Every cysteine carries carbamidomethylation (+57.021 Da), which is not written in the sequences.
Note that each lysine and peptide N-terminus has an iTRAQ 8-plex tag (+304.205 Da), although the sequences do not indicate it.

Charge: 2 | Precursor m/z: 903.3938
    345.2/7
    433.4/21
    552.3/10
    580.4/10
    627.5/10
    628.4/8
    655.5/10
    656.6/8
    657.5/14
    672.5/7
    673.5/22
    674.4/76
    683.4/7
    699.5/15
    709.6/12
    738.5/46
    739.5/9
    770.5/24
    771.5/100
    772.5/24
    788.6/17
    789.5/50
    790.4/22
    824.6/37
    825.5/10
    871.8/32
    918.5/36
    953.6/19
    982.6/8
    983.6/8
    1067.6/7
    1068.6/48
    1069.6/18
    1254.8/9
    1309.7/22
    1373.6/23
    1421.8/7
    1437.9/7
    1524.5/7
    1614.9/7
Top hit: QFEDEDGEEM(+15.99)TR, 99%
Precursor error: +0.1 ppm | Matched intensity: 35% | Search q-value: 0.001 | Protein match: Apoptotic chromatin condensation inducer in the nucleus (Acin1, E9PST5) | Protein positions: 303-314 | Neutral mass: 1804.773 Da | Residues whose order the peaks leave open: G7-E8, E9-R12
Identified fragments: 1068.6 [b6] | 738.5 [y6] | 824.6 [b4] | 1373.6 [y11] | 433.4 [b1] | 953.6 [b5] | 1069.6 [b6 iso1] | 709.6 [b3] | 825.5 [b4 iso1] | 552.3 [y4] | 580.4 [b2] | 1254.8 [b8] | 739.5 [y6 iso1] | 982.6 [y8] | 1614.9 [b11-NH3]

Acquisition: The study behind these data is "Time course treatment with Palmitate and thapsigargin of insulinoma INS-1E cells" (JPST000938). The sample was sourced from Rattus rattus. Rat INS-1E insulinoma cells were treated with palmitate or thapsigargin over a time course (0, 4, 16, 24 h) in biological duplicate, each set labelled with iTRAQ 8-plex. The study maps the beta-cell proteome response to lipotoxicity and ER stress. Sample conditions: material: INS-1E insulinoma cells; strain: INS-1E. The protease used was trypsin. The instrument in this experiment was LTQ Orbitrap Velos; ions were fragmented by CID. MS2 resolution: low (0.5 m/z tolerance).